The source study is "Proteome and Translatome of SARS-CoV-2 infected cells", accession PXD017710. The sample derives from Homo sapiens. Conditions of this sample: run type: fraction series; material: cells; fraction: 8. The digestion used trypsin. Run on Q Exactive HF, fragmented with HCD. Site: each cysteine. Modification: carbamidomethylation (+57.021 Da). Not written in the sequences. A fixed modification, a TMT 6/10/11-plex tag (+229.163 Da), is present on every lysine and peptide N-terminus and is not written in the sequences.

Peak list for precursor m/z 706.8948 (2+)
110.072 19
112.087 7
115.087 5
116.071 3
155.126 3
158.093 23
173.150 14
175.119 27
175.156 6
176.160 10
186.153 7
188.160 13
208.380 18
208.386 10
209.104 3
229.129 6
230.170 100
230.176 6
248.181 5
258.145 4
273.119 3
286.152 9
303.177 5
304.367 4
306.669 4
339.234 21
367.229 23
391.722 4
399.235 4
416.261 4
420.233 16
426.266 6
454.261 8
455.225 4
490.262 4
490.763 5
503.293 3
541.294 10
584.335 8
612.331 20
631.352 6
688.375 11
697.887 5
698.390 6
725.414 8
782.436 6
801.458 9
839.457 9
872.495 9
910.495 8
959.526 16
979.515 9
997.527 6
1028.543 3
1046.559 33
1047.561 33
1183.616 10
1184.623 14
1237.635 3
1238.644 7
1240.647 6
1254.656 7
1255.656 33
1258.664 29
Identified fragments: 110.072 imm H; 112.087 imm R-NH3; 158.093 y1-NH3; 175.119 y1; 229.129 y2-NH3; 230.170 whole tag; 258.145 internal-SLG; 273.119 internal-GGAS; 286.152 y3-NH3; 303.177 y3; 339.234 a1; 367.229 b1; 391.722 b6++; 399.235 y4-NH3; 416.261 y4; 420.233 b7++; 426.266 a2; 454.261 b2; 490.262 b9-H2O++; 503.293 y5; 541.294 b3; 584.335 a4; 612.331 b4; 631.352 y7; 688.375 y8; 697.887 precursor-H2O++; 698.390 precursor-H2O++ isotope; 725.414 b5; 782.436 b6; 801.458 y9; 839.457 b7; 872.495 y10; 910.495 b8; 959.526 y11; 979.515 b9-H2O; 997.527 b9; 1028.543 y12-H2O; 1046.559 y12; 1047.561 y12 isotope
Suggested sequence: HSSALGGASLGAR, probability 0.99
Calculated mass: 1411.7735 Da; Matched intensity: 69%; Bond coverage: 11 of 12; Source protein: N-acetyl-D-glucosamine kinase (NAGK, Q9UJ70); Order not shown by the fragments: G11-A12